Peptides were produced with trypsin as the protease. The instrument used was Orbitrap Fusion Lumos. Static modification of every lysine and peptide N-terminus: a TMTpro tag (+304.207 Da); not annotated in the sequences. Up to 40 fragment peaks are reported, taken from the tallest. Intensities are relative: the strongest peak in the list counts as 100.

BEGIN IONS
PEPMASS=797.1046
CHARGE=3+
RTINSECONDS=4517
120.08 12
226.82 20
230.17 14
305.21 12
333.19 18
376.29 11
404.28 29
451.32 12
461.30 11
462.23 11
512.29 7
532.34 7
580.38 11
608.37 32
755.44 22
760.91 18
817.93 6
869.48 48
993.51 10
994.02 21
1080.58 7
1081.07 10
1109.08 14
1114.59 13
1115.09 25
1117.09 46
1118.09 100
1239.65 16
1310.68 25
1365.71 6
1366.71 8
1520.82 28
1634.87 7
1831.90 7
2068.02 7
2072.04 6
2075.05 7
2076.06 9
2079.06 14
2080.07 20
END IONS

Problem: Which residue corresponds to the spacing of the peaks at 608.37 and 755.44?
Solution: A difference of 147.07 is observed; it matches phenylalanine (F), residue mass 147.07.

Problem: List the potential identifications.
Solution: VGFFNPIASEKEEGTR - very high

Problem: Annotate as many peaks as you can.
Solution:
mz,ion
333.19,y(3)
462.23,y(4)
512.29,y(6)^2+
1239.65,y(8)
1310.68,y(9)
1520.82,y(11)
760.91,y(11)^2+
1634.87,y(12)
817.93,y(12)^2+
993.51,y(15)^2+
404.28,b(1)
461.30,b(2)
608.37,b(3)
755.44,b(4)
869.48,b(5)
376.29,a(1)
580.38,a(3)
120.08,Imm-F
305.21,cleaved tag
994.02,y(15)^2+ iso1

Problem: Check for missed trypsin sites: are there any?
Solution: Missed after K11; count 1.

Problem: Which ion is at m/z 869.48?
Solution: m/z 869.48 is b(5): the first 5 residues (VGFFN), charge 1+.

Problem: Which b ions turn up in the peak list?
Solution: b1, b2, b3, b4 and b5.